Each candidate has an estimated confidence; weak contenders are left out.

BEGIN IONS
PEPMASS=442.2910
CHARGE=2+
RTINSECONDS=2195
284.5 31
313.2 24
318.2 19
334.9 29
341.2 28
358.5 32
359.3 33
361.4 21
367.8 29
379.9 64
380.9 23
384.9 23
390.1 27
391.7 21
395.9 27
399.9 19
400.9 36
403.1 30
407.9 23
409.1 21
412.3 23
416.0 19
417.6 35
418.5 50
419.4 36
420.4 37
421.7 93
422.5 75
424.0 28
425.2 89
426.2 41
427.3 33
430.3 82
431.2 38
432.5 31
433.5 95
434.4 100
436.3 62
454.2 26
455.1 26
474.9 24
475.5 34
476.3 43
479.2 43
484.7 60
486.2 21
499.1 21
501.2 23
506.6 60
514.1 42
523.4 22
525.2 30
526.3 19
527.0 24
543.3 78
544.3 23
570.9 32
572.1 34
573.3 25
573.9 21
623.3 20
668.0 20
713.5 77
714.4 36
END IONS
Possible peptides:
  VAGLLAALR (50%)
  VAGILAALR (50%)
Mass alone cannot separate the I and L versions.
Measured neutral mass: 882.567 Da
Peak labels, assuming the first: {"b4+ or y3-H2O+": 341.2, "y3+": 359.3, "y4+": 430.3, "prec-H2O++": 433.5, "b5+": 454.2, "b6+": 525.2, "y5+": 543.3, "y5+ iso1": 544.3, "y7+": 713.5, "y7+ iso1": 714.4}

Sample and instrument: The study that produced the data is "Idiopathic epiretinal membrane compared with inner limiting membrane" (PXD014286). The sample originates from Homo sapiens. Sample conditions: material: epiretinal membrane; clinical group: idiopathic epiretinal membrane. The proteins were cleaved with trypsin. For these measurements the instrument was Orbitrap Fusion and fragmentation was done by CID. Fragment tolerance: 0.5 m/z.